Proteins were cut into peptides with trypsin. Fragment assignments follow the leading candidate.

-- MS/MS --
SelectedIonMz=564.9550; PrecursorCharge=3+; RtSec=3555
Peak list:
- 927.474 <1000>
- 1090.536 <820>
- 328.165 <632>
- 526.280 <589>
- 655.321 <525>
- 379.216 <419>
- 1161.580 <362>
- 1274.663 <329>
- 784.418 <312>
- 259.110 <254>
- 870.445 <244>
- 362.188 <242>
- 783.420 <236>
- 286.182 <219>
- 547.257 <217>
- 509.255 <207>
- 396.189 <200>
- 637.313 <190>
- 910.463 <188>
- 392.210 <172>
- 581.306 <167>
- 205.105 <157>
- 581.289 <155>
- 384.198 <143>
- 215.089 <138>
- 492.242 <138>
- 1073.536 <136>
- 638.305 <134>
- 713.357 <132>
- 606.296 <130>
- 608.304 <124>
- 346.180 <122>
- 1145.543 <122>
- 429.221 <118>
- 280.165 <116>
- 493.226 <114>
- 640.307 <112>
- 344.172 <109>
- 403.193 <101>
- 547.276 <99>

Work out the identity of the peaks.
927.474 y8; 1090.536 y9; 328.165 y5^2; 526.280 y4; 655.321 y5; 379.216 y3; 1161.580 y10; 1274.663 y11; 870.445 y7; 362.188 y3-NH3; 783.420 y6; 509.255 y4-NH3; 637.313 y5-H2O; 392.210 y6^2; 581.289 y10^2; 638.305 y5-NH3; 346.180 internal MTL

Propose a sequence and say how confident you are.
{"SVMTLAYGSKEFGFR": "99%"}

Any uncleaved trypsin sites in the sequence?
Yes, 1: after K10.

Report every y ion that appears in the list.
y3, y4, y5, y6, y7, y8, y9, y10 and y11.

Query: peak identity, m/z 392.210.
m/z 392.210 corresponds to y6^2, i.e. the last 6 residues (KEFGFR), charge 2+.